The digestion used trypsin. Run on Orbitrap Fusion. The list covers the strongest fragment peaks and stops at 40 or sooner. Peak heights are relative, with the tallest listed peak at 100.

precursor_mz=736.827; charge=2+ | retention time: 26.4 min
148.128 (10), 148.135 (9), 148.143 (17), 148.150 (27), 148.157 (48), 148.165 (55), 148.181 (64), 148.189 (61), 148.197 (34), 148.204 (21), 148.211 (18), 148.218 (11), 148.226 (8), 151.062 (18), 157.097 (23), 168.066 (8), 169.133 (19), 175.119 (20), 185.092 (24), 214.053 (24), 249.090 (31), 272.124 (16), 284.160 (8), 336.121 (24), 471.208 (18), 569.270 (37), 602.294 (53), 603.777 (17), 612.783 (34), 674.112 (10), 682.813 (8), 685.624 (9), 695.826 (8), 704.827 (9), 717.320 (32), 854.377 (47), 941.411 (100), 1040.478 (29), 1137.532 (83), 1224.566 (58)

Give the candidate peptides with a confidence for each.
TM(ox)SPVSHDTYYR [secure, 99%]

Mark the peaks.
y1	175.119
b2-64	185.092
b2	249.090
b3-64	272.124
internal SPV	284.160
b3	336.121
y7(2+)	471.208
y9(2+)	569.270
y4	602.294
y10-18(2+)	603.777
y10(2+)	612.783
prec-64(2+)	704.827
y5	717.320
y6	854.377
y7	941.411
y8	1040.478
y9	1137.532
y10	1224.566

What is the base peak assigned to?
You are looking at y7 at m/z 941.411, which corresponds to the last 7 residues (SHDTYYR), charge 1+.